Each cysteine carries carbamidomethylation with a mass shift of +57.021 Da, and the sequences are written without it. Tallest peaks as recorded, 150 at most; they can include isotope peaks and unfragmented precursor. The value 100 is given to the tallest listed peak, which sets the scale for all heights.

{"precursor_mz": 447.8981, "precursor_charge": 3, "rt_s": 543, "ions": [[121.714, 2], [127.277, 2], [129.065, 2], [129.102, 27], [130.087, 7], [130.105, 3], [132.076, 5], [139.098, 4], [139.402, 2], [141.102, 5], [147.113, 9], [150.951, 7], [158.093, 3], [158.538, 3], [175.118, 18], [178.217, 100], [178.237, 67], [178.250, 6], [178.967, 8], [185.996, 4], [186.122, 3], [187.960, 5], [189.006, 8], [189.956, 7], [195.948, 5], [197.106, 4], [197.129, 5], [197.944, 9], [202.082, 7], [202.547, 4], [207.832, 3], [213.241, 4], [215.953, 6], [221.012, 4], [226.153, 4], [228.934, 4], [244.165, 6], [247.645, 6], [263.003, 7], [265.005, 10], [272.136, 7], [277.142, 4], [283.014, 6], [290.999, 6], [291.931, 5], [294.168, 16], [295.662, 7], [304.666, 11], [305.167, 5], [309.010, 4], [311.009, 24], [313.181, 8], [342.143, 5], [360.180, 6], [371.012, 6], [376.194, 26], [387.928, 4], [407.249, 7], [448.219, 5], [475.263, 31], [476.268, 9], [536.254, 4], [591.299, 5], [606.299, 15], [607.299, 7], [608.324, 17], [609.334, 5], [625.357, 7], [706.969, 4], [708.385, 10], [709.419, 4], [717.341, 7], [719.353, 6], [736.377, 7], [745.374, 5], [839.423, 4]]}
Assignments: 175.118 is y1; 376.194 is y3; 475.263 is y4; 606.299 is y5; 294.168 is b2; 407.249 is b3; 247.645 is b4^2+; 608.324 is b5; 304.666 is b5^2+; 736.377 is b6; 158.093 is y1-NH3; 272.136 is y2-NH3; 717.341 is y6-NH3; 277.142 is b2-NH3; 591.299 is b5-NH3; 295.662 is b5-H2O^2+; 719.353 is b6-NH3; 360.180 is b6-NH3^2+; 708.385 is a6; 305.167 is b5^2+ isotope; 476.268 is y4 isotope; 607.299 is y5 isotope
Call: RHISNQMVSNR (99%)
Modified residues: none | Chemical formula: C53H92N22O17S | Calculated mass: 1340.6732 Da | Precursor mass error: -0.5 ppm | Explained intensity: 33% | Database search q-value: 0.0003 | Order taken from the database: R1-H2, S9-N10

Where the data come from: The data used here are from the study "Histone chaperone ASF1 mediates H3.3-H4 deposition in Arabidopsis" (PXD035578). Organism of origin: Arabidopsis thaliana. Sample conditions: strain: Col-0; method: IP-MS, 140 min gradient, Orbitrap. Digest: trypsin. Fragmentation: HCD.